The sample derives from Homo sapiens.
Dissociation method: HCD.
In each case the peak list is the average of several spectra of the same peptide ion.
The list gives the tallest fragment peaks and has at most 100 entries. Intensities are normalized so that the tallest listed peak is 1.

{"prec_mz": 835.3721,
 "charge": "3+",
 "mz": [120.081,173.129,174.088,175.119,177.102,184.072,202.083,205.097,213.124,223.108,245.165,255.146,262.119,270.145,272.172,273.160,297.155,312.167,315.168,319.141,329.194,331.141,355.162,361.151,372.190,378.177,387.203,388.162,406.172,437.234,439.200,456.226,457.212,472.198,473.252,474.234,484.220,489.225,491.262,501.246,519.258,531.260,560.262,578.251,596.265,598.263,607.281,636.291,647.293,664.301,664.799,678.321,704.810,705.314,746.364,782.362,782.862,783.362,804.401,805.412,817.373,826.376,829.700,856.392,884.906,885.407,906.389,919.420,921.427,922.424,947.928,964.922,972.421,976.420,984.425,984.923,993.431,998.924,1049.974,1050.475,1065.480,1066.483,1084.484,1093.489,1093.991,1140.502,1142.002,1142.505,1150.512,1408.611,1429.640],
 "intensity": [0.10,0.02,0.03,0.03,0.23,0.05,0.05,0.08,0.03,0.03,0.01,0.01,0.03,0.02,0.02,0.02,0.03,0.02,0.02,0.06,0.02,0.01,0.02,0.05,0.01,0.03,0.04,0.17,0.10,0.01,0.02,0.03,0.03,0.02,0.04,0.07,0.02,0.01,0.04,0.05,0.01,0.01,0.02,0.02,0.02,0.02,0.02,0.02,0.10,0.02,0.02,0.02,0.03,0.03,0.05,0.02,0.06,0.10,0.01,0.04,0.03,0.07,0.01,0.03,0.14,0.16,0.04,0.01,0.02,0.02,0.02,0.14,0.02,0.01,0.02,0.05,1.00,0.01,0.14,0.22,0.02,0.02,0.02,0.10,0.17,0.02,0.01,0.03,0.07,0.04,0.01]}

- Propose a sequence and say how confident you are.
  GFNSIGC[Carbamidomethyl]GFRPGNFSC[Carbamidomethyl]VSAC[Carbamidomethyl]GPR
Assignment confidence: confident

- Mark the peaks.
  Imm-F	120.08
NS-CO internal	174.09
y1	175.12
a2	177.10
NS-H2O internal	184.07
NS internal	202.08
b2	205.10
y2-NH3	255.15
FN internal	262.12
y2	272.17
NSI-H2O internal	297.16
y3-NH3	312.17
NSI internal	315.17
b3	319.14
y3	329.19
IGC[Carbamidomethyl] internal	331.14
NSIG internal	372.19
a4	378.18
b4-H2O	388.16
b4	406.17
y4-NH3	472.20
y4	489.23
a5	491.26
b5-H2O	501.25
b5	519.26
y5	560.26
y6	647.29
y13(2+)	704.81
y13(2+) isotope	705.31
y7	746.36
y14(2+)	782.86
y14(2+) isotope	783.36
prec-NH3(3+)	829.70
y15(2+)	856.39
y16(2+)	884.91
y16(2+) isotope	885.41
y8	906.39
y17(2+)	964.92
y18-H2O(2+)	984.43
y18-NH3(2+)	984.92
y9	993.43
y19(2+)	1049.97
y19(2+) isotope	1050.48
y20-H2O(2+)	1084.48
y20(2+)	1093.49
y20(2+) isotope	1093.99
y10	1140.50
y21-NH3(2+)	1142.00
y21-NH3(2+) isotope	1142.51
y21(2+)	1150.51
y13	1408.61

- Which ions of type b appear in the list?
  b2, b3, b4 and b5.

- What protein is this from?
  Keratin, type II cuticular Hb3 (KRT83, P78385), residues 4 to 26.

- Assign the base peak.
  You are looking at y9 at m/z 993.431, which corresponds to the last 9 residues (SCVSACGPR), charge 1+.

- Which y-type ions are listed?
  y1, y2, y3, y4, y5, y6, y7, y8, y9, y10, y13, y14, y15, y16, y17, y19, y20 and y21.